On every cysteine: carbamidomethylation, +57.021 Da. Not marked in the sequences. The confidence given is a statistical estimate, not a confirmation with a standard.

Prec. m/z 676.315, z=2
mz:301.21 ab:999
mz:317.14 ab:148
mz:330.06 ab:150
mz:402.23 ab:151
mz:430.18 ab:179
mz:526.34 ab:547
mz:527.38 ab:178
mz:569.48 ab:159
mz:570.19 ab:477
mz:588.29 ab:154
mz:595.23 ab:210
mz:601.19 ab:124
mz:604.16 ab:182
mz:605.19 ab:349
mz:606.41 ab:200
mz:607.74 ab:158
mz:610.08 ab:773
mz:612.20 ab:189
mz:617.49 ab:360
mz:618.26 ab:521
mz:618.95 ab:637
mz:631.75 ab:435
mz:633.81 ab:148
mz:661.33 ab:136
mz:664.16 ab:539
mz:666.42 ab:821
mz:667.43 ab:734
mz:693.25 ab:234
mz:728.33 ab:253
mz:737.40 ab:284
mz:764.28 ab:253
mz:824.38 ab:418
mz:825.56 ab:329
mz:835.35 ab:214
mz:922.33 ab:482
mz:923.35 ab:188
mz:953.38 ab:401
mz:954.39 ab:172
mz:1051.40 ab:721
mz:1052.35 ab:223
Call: DSNLSAAS(+79.97)PKPGK
Conf.: 0.99
Theoretical neutral mass: 1350.6181 Da | Bond coverage: 8 of 12 | Protein match: Anillin (Anln, Q8K298) | Residues: 630-642 | Residues the ladder does not order: S2-N3, S8-P9, P11-K13
Peak identities:
mz:301.21 ab:999 (y3)
mz:317.14 ab:148 (b3)
mz:330.06 ab:150 (?)
mz:402.23 ab:151 (a4)
mz:430.18 ab:179 (b4)
mz:526.34 ab:547 (?)
mz:527.38 ab:178 (?)
mz:569.48 ab:159 (?)
mz:570.19 ab:477 (?)
mz:588.29 ab:154 (b6)
mz:595.23 ab:210 (y6-H3PO4)
mz:601.19 ab:124 (?)
mz:604.16 ab:182 (?)
mz:605.19 ab:349 (?)
mz:606.41 ab:200 (?)
mz:607.74 ab:158 (?)
mz:610.08 ab:773 (?)
mz:612.20 ab:189 (?)
mz:617.49 ab:360 (?)
mz:618.26 ab:521 (?)
mz:618.95 ab:637 (y12++)
mz:631.75 ab:435 (?)
mz:633.81 ab:148 (?)
mz:661.33 ab:136 (?)
mz:664.16 ab:539 (?)
mz:666.42 ab:821 (y7-H3PO4)
mz:667.43 ab:734 (?)
mz:693.25 ab:234 (y6)
mz:728.33 ab:253 (b8-H3PO4)
mz:737.40 ab:284 (y8-H3PO4)
mz:764.28 ab:253 (y7)
mz:824.38 ab:418 (y9-H3PO4)
mz:825.56 ab:329 (?)
mz:835.35 ab:214 (y8)
mz:922.33 ab:482 (y9)
mz:923.35 ab:188 (b9)
mz:953.38 ab:401 (b10-H3PO4)
mz:954.39 ab:172 (b10-H3PO4 isotope)
mz:1051.40 ab:721 (b10)
mz:1052.35 ab:223 (b10 isotope)

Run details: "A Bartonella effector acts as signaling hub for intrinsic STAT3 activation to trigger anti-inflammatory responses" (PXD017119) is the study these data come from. The material is from Mus musculus. Recorded for this sample: strain: JAWS II; extract: TiO2 phosphopeptide enrichment. Acquired on LTQ Orbitrap Elite. Fragment m/z values are accurate only to about 0.5.